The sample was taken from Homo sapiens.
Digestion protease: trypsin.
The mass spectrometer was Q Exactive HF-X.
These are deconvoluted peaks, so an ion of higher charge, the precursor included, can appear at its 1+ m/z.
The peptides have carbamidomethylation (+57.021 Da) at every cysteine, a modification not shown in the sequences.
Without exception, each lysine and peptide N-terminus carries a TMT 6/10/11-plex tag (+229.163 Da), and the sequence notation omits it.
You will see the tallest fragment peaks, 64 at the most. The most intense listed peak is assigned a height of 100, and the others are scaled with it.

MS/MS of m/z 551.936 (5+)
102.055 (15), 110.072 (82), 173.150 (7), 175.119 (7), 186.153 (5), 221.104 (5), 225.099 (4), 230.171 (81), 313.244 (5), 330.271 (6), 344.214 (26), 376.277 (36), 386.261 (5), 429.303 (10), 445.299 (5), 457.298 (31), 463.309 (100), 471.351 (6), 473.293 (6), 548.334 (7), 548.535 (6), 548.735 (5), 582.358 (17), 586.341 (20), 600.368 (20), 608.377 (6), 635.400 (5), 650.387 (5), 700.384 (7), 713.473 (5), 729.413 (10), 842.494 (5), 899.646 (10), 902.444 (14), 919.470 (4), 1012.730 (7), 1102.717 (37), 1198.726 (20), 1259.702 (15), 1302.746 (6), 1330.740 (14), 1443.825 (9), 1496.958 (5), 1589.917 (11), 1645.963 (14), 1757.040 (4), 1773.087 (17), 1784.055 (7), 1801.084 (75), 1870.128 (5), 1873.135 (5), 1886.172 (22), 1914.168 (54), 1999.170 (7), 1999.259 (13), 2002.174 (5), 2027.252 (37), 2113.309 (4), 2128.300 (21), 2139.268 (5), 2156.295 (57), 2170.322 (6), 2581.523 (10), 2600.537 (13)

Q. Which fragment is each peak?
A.
  102.055 imm E
  110.072 imm H
  225.099 int HS
  230.171 tag ion
  344.214 b1+
  376.277 y1+
  429.303 a2+
  445.299 y2-H2O+
  457.298 b2+
  463.309 y2+
  471.351 int IK
  473.293 int DK
  548.334 precursor-H2O^5
  548.535 precursor-NH3^5
  548.735 precursor-NH3^5 iso1
  582.358 y3-H2O+
  586.341 b3+
  600.368 y3+
  700.384 b4+
  713.473 int KLLE
  729.413 y4+
  842.494 y5+
  899.646 int KAIK
  902.444 b6+
  1259.702 b7+
  1302.746 a8+
  1330.740 b8+
  1443.825 b9+
  1496.958 y9+
  1773.087 a10+
  1784.055 b10-NH3+
  1801.084 b10+
  1886.172 a11+
  1914.168 b11+
  1999.259 a12+
  2027.252 b12+
  2128.300 a13+
  2139.268 b13-NH3+
  2156.295 b13+
  2170.322 y13+

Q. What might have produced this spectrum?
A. NIENSDKAIKLLEHSK
P(correct): 99%